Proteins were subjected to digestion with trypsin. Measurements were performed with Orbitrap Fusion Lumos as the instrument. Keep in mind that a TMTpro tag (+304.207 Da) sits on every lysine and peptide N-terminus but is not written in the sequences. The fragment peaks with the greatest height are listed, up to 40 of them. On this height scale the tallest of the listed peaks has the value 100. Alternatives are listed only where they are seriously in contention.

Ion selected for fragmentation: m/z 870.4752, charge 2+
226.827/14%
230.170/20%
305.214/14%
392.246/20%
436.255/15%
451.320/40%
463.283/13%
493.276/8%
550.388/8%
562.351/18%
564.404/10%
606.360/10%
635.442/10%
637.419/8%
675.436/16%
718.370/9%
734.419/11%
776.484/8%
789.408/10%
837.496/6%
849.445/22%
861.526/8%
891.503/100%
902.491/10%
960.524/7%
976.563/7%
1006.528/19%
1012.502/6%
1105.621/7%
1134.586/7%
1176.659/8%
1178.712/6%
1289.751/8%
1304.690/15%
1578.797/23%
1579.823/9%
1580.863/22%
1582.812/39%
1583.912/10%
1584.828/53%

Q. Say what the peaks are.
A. 891.503: y7+, 1006.528: y8+ +N[+0.9840], 1134.586: y9+ +Q, 1304.690: y11+ +GL, 436.255: b1+ +M, 493.276: b2+ +G, 606.360: b3+ +L, 734.419: b4+ +Q, 849.445: b5+ +N[+0.9840], 1012.502: b6+ +Y, 305.214: tag ion

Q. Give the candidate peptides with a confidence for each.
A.
* MGLQN[+0.9840]YLQAQIR (prob. 99%)